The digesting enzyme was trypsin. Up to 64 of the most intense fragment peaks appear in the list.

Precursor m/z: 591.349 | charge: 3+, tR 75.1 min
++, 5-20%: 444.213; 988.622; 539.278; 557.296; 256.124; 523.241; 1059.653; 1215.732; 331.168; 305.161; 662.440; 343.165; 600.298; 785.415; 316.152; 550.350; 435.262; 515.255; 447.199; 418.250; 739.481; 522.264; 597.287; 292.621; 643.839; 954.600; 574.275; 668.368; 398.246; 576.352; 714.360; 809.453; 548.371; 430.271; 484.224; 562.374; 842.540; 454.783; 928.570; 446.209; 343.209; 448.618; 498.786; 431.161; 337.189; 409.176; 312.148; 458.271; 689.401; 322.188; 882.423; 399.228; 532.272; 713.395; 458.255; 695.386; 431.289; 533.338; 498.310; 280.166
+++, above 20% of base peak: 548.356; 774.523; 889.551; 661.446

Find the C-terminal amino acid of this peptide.
R, that is, arginine.

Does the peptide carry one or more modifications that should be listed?
No modifications to list.

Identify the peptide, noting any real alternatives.
NLDTIGVAVDLILLFR
P(correct): 0.99

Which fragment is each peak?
{"y4": 548.356, "y6": 774.523, "y7": 889.551, "y5": 661.446, "b4": 444.213, "y8": 988.622, "b5-H2O": 539.278, "b5": 557.296, "y9": 1059.653, "y11": 1215.732, "y2-NH3": 305.161, "b3": 343.165, "y3-NH3": 418.250, "b6-NH3": 597.287, "y2": 322.188, "b7": 713.395, "b7-H2O": 695.386}

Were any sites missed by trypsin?
The peptide contains none.